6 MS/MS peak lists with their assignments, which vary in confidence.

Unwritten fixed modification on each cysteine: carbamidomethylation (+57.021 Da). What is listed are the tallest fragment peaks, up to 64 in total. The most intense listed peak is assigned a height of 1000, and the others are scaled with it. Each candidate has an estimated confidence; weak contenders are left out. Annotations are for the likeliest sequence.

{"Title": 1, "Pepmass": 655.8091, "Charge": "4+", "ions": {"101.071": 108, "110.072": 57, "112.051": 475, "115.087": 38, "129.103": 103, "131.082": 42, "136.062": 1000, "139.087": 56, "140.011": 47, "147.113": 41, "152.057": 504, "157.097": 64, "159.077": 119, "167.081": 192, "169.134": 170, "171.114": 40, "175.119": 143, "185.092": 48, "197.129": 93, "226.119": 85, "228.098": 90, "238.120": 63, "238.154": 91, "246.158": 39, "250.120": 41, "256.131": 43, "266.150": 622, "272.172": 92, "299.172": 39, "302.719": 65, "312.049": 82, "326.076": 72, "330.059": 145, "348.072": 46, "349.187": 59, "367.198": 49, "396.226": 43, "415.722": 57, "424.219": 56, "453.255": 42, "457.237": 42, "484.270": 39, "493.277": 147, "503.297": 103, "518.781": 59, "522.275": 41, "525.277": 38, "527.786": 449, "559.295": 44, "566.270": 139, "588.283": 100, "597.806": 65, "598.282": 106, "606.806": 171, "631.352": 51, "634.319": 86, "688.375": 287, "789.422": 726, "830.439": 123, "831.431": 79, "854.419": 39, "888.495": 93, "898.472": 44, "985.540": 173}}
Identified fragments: no ion series assigned
Candidate peptides: no reliable match
Measured neutral mass: 2619.207 Da

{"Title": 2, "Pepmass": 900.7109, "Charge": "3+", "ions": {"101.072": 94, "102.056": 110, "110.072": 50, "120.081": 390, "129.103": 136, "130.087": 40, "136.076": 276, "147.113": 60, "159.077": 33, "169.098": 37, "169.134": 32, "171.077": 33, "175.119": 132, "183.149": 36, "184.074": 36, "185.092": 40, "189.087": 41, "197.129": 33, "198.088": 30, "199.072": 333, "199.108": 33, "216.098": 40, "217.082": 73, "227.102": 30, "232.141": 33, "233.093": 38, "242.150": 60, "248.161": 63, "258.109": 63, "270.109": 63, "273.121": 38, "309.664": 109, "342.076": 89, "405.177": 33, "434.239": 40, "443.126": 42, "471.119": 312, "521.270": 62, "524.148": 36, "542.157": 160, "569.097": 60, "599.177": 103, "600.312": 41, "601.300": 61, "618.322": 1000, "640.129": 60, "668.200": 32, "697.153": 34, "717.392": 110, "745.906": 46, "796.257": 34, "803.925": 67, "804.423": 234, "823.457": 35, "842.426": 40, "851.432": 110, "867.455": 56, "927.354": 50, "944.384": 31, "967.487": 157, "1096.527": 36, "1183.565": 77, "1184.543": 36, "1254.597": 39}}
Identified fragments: 618.32 = y6 | 120.08 = F immonium | 199.07 = int(SE-H2O) | 136.08 = Y immonium | 804.42 = y8 | 967.49 = y9 | 175.12 = y1 | 102.06 = E immonium | 717.39 = y7 | 309.66 = y6²⁺ | 101.07 = Q immonium | 1183.57 = y11 | 217.08 = int(SE) | 258.11 = int(QE) | 521.27 = y5 | 601.30 = y6-NH3 | 242.15 = int(QL) | 189.09 = int(ST) | 600.31 = y6-H2O | 216.10 = int(SQ) | 185.09 = int(PS) | 434.24 = y4 | 1254.60 = y12 | 273.12 = int(GSQ) | 1096.53 = y10 | 232.14 = y2 | 171.08 = int(ST-H2O) | 197.13 = int(VP) | 159.08 = int(AS) | 405.18 = int(QEF) | 169.13 = int(VP-CO) | 944.38 = b9-H3PO4 | 198.09 = int(SQ-H2O)
Candidate peptides:
1. CES(+79.97)EAGSQLQEFASEYSVPSTTGR: 90%
2. CESEAGS(+79.97)QLQEFASEYSVPSTTGR: 10%
The fragments leave the site open.
Calculated mass: 2699.1058 Da
Measured neutral mass: 2699.111 Da
Order taken from the database: C1-F12

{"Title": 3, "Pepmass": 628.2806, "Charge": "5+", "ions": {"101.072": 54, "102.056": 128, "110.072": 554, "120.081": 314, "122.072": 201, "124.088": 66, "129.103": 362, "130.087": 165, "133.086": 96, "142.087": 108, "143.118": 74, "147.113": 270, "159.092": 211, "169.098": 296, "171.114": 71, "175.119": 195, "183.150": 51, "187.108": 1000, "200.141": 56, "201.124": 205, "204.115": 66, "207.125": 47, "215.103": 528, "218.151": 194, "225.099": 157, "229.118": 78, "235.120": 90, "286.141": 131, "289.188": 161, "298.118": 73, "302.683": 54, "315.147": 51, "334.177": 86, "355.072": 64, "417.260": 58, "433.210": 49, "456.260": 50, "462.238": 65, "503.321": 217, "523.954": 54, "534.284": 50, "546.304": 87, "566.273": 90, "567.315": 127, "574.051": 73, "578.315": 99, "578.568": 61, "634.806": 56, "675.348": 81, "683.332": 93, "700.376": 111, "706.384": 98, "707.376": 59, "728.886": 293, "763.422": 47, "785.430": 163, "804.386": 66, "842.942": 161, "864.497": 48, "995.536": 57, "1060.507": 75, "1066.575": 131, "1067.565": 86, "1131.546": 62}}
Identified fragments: no ion series assigned
Candidate peptides: unknown
Measured neutral mass: 3136.367 Da

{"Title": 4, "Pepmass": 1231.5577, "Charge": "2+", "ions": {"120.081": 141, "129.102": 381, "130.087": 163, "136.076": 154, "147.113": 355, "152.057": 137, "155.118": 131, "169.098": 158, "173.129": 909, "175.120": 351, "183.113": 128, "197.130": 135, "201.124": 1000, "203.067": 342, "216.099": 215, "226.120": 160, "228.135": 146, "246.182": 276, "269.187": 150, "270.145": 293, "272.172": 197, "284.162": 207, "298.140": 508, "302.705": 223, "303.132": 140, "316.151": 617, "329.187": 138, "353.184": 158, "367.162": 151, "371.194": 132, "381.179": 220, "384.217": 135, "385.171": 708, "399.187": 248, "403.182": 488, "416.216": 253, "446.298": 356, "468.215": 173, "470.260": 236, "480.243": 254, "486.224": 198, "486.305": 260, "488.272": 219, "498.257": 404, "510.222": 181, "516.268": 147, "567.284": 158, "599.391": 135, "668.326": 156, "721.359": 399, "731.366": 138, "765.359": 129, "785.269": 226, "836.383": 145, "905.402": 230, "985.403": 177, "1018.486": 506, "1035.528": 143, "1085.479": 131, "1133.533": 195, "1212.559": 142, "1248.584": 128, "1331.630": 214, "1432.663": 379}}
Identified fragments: no ion series assigned
Candidate peptides: unknown
Measured neutral mass: 2461.101 Da

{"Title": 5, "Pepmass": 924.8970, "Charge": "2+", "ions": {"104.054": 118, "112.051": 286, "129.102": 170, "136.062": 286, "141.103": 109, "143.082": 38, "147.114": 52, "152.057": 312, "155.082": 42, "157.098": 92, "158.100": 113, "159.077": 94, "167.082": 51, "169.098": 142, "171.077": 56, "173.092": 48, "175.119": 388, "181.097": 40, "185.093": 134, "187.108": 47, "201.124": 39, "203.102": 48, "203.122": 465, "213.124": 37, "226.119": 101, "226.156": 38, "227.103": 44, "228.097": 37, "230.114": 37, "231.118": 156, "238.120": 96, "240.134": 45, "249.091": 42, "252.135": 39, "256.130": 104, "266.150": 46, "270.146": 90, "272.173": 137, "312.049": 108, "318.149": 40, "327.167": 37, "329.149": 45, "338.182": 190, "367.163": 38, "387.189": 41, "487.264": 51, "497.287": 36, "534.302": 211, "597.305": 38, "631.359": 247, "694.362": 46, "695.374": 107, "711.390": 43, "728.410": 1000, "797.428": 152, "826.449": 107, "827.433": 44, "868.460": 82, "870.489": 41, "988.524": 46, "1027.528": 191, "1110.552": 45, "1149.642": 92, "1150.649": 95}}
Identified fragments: 728.41 = y6 | 203.12 = a2 | 175.12 = y1 | 631.36 = y5 | 534.30 = y4 | 1027.53 = y9-H3PO4 | 338.18 = y2 | 231.12 = b2 | 797.43 = y7-H3PO4 | 169.10 = int(VS-H2O) | 104.05 = M immonium | 159.08 = int(TG) | 187.11 = int(VS) | 711.39 = y6-NH3 | 249.09 = int(TM(+15.99)) | 318.15 = b3
Candidate peptides:
1. MVSTGTM(+15.99)TES(+79.97)PPPVYR: 98%
Calculated mass: 1847.7835 Da
Measured neutral mass: 1847.779 Da
Order taken from the database: M1-V2, T4-S10, P13-V14

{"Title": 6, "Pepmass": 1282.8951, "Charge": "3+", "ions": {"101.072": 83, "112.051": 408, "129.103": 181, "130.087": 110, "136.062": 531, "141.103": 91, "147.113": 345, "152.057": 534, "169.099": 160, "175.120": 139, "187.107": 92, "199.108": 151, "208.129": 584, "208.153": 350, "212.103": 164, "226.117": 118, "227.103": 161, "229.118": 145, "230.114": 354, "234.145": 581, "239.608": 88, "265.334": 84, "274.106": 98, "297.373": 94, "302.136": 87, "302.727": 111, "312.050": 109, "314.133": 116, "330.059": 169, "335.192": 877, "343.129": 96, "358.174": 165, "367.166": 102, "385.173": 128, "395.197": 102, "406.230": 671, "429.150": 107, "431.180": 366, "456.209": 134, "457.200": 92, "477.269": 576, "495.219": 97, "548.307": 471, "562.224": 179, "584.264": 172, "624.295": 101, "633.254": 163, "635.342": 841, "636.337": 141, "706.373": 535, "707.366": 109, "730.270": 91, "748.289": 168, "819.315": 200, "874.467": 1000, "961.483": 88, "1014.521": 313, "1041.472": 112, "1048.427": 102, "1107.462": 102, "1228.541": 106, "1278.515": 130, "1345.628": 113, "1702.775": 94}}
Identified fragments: no ion series assigned
Candidate peptides: no confident match
Measured neutral mass: 3845.663 Da

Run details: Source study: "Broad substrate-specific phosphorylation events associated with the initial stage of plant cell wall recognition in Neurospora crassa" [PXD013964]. The origin of the sample is Neurospora crassa. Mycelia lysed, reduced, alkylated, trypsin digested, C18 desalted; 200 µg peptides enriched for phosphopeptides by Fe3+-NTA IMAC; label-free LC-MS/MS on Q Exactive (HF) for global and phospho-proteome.